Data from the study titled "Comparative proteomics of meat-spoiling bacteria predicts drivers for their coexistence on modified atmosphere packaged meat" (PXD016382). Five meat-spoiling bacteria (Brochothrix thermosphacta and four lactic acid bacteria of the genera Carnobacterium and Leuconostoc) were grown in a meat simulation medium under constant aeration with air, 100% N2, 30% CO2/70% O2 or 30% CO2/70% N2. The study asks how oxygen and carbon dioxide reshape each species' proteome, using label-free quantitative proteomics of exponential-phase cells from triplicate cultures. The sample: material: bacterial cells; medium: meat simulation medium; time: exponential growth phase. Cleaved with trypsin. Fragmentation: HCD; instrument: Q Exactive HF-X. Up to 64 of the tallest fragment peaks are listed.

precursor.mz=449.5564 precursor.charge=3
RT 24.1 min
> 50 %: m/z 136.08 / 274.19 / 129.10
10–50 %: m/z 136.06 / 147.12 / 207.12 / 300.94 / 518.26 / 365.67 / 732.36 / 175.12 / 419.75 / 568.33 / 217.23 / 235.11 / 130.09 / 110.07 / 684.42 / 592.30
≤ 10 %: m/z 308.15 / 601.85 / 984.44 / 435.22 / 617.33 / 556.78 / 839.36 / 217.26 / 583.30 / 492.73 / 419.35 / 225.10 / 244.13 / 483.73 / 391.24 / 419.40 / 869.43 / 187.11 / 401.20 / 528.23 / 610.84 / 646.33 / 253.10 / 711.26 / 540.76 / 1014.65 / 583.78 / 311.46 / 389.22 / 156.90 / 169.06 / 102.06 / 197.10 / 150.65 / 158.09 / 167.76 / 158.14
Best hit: YAKN(+0.98)HDVEDVR (0.99)
Formula: C57H87N17O21 | Calculated monoisotopic mass: 1345.6262 Da | Precursor mass error: +15.7 ppm | Intensity explained: 58% | Bonds covered: 10 of 10 | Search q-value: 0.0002 | Neutral mass: 1345.647 Da | Residues whose order the peaks leave open: none
Fragment matches: 175.12 [y1+], 274.19 [y2+], 389.22 [y3+], 518.26 [y4+], 617.33 [y5+], 732.36 [y6+], 869.43 [y7+], 435.22 [y7++], 984.44 [y8+], 492.73 [y8++], 556.78 [y9++], 592.30 [y10++], 235.11 [b2+], 308.15 [b5++], 365.67 [b6++], 158.09 [y1-NH3+], 483.73 [y8-H2O++], 583.30 [y10-H2O++], 583.78 [y10-NH3++], 528.23 [b9-H2O++], 207.12 [a2+], 225.10 [int N(+0.98)H-CO], 244.13 [int KN(+0.98)], 253.10 [int N(+0.98)H], 102.06 [immonium E], 110.07 [immonium H], 136.08 [immonium Y]